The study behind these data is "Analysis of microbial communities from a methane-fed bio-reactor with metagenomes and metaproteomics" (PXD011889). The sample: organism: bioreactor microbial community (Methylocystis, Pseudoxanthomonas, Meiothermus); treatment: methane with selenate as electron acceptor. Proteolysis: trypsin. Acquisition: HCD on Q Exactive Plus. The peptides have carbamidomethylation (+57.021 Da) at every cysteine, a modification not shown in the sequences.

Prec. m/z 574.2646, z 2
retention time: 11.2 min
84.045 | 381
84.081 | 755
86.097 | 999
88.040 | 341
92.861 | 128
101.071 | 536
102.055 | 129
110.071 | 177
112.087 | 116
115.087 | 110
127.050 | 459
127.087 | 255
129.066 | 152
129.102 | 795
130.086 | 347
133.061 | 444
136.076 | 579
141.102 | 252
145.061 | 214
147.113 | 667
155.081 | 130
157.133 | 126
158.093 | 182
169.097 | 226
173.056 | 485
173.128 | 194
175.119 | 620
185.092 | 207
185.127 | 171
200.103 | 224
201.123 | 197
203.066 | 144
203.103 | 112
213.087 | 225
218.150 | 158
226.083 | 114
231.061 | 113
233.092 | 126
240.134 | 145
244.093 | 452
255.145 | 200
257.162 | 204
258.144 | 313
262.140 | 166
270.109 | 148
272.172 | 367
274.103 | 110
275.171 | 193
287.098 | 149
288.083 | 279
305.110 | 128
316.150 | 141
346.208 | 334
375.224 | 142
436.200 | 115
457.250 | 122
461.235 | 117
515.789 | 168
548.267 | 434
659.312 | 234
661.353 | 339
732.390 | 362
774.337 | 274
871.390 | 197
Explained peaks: 84.05 = imm(Q-NH3) | 84.08 = imm(K-NH3) | 86.10 = imm(L/I) | 88.04 = imm(D) | 101.07 = imm(Q) | 129.10 = y1-H2O | 130.09 = y1-NH3 | 145.06 = a2 | 147.11 = y1 | 173.06 = b2 | 257.16 = y2-H2O | 258.14 = y2-NH3 | 274.10 = int. SDA | 275.17 = y2 | 288.08 = b3 | 316.15 = int. LSD | 346.21 = y3 | 461.24 = y4 | 548.27 = y5 | 661.35 = y6 | 732.39 = y7
Ranked matches:
- GDDQALSDAQK [0.99]
Molecular formula: C45H74N14O21; Calculated mass: 1146.5153 Da; Precursor error: -0.6 ppm; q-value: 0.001; Order not shown by the fragments: G1-D2